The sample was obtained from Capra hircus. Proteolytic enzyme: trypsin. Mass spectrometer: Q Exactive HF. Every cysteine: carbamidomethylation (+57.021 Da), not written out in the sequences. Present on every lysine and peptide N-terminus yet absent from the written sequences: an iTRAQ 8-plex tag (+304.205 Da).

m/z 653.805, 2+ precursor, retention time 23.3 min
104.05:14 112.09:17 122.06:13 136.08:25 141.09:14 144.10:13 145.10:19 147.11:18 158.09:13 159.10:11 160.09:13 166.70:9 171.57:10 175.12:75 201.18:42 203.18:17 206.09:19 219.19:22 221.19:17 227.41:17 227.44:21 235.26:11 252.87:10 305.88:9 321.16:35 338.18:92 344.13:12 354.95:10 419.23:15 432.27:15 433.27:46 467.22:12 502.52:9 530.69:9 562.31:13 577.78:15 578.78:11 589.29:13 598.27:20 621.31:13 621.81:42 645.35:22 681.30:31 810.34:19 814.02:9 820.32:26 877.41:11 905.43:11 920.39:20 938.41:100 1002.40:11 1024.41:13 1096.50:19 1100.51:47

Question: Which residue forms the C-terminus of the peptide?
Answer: R (arginine).

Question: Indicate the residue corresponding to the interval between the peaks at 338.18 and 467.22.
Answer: Subtraction gives 129.04, which matches the residue mass of glutamate (E) (129.04).

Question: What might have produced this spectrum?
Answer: QEM(+15.99)MEYR (prob. 0.90); QEMM(+15.99)EYR (prob. 0.05)
Localization is not certain.

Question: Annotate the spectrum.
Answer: y1 175.12, y2 338.18, y3 467.22, y4 598.27, b1 433.27, b2 562.31, y1-NH3 158.09, y2-NH3 321.16, y5-CH4SO 681.30, y6-CH4SO 810.34, b5-CH4SO 905.43, parent-CH4SO^2+ 621.81, immonium M 104.05, immonium R-NH3 112.09, immonium Y 136.08

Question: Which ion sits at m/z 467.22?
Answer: For m/z 467.22, the assignment is y3: the last 3 residues (EYR), charge 1+.

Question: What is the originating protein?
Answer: Desmin (A0A8C2NWD5), residues 404 to 410; it is shared, with other genes numbering 3.

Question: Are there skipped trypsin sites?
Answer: No, none.

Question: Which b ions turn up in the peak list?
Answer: b1 and b2.